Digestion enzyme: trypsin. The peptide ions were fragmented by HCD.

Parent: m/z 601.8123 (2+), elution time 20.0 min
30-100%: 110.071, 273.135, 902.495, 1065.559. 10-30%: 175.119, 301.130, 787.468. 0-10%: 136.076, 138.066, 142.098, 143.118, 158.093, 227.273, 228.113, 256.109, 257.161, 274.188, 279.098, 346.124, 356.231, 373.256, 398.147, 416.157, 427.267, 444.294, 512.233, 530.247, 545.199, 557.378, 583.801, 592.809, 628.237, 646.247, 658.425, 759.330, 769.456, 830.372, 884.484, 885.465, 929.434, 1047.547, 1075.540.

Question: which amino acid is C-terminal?
It is arginine (R).

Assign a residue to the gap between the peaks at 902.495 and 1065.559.
The difference is 163.064, which corresponds to tyrosine (Y), residue mass 163.063.

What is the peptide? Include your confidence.
HYDETLAVVR
Confidence: secure

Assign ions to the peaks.
Imm-H 110.071, Imm-Y 136.076, y1-NH3 158.093, y1 175.119, y2-NH3 257.161, a2 273.135, y2 274.188, internal YD 279.098, b2 301.130, internal DET 346.124, y3-NH3 356.231, y3 373.256, b3-H2O 398.147, b3 416.157, y4-NH3 427.267, y4 444.294, b4 545.199, y5 557.378, precursor-H2O++ 592.809, b5-H2O 628.237, b5 646.247, y6 658.425, b6 759.330, y7-H2O 769.456, y7 787.468, b7 830.372, y8-H2O 884.484, y8-NH3 885.465, y8 902.495, b8 929.434, y9-H2O 1047.547, y9 1065.559

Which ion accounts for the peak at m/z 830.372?
m/z 830.372, ion b7, the first 7 residues (HYDETLA), charge 1+.

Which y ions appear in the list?
y1, y2, y3, y4, y5, y6, y7, y8 and y9.